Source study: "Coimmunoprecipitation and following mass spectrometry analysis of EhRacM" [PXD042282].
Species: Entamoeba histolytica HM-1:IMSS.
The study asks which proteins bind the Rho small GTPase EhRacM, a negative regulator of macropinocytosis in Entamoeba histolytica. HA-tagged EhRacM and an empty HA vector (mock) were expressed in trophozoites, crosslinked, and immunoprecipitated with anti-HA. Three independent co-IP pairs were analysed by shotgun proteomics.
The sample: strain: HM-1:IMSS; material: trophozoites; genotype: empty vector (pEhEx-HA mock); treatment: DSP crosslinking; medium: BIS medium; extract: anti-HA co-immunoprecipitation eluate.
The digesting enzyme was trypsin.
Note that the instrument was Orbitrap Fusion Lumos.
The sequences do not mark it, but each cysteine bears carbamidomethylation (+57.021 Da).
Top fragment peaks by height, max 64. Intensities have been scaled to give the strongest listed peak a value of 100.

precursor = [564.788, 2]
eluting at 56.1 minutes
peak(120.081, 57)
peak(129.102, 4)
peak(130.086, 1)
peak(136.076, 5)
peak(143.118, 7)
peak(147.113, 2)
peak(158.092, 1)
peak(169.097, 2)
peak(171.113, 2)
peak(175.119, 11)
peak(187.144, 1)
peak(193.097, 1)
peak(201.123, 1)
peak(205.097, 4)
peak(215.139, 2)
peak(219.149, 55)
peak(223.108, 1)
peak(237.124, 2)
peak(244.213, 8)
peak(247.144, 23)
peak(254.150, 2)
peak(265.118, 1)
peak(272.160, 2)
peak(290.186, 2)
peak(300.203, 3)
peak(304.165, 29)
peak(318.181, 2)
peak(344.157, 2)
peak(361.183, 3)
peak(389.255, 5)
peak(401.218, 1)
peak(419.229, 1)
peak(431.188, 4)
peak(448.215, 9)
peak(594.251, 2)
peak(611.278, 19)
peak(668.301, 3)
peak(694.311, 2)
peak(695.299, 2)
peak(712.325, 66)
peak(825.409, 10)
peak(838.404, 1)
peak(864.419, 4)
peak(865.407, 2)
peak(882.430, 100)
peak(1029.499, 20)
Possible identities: {"VFGITYSGER": 0.99}
Modified residues: none
Elemental formula: C51H77N13O16
Explained intensity: 93%
Residues the ladder does not order: none
Marked peaks: {"120.08": "imm F", "136.08": "imm Y", "143.12": "int(GI-CO)", "158.09": "y1-NH3", "171.11": "int(GI)", "175.12": "y1", "187.14": "int(IT-CO)", "205.10": "int(FG)", "215.14": "int(IT)", "219.15": "a2", "237.12": "int(TY-CO)", "247.14": "b2", "254.15": "int(GIT-H2O)", "265.12": "int(TY)", "272.16": "int(GIT)", "304.17": "b3", "318.18": "int(FGI)", "344.16": "y3-NH3", "361.18": "y3", "419.23": "int(FGIT)", "431.19": "y4-NH3", "448.22": "y4", "594.25": "y5-NH3", "611.28": "y5", "694.31": "y6-H2O", "695.30": "y6-NH3", "712.33": "y6", "825.41": "b8", "864.42": "y8-H2O", "865.41": "y8-NH3", "882.43": "y8", "1029.50": "y9"}